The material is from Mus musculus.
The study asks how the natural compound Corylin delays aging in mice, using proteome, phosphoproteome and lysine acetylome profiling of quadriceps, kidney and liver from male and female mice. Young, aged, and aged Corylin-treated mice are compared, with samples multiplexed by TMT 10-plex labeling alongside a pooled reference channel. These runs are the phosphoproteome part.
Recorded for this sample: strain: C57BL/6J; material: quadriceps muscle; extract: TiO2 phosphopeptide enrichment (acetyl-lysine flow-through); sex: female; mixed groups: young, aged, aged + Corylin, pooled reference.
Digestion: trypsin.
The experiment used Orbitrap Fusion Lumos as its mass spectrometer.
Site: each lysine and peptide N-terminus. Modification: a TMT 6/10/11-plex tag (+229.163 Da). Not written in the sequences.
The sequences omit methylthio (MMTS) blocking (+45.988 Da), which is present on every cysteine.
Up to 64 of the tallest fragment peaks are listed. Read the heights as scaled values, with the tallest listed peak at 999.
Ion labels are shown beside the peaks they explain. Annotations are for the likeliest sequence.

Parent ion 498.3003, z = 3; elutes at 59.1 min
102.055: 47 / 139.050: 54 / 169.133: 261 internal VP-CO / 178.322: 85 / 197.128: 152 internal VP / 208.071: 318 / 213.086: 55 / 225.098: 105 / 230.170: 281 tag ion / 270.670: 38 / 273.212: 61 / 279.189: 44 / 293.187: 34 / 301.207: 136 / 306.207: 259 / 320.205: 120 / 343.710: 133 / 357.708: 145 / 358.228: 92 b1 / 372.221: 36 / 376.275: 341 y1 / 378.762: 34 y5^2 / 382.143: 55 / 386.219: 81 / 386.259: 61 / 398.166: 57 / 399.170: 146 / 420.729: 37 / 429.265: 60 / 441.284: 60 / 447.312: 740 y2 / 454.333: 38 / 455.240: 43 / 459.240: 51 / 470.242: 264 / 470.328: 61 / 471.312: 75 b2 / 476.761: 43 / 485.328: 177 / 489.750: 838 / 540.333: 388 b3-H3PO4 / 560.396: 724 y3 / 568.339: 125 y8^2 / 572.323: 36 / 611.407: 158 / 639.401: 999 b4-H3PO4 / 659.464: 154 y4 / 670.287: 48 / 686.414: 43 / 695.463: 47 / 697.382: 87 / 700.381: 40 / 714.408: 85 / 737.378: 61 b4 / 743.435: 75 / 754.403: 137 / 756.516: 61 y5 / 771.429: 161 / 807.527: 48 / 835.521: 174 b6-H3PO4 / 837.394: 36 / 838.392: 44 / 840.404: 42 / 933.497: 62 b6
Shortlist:
1. QLS(+79.97)VPVIAK (confident, 99%)
Mods: phosphorylation on S3
Molecular formula: C60[13C]8H120N13[15N]2O19P
Monoisotopic mass: 1491.8832 Da
Error: -2.7 ppm
Share of listed intensity explained: 49%
Cleavages seen: 7 of 8
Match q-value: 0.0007
From protein: Titin (Ttn, A2ASS6)
Position in protein: 23923-23931
Species: Mus musculus
Observed mass: 1491.879 Da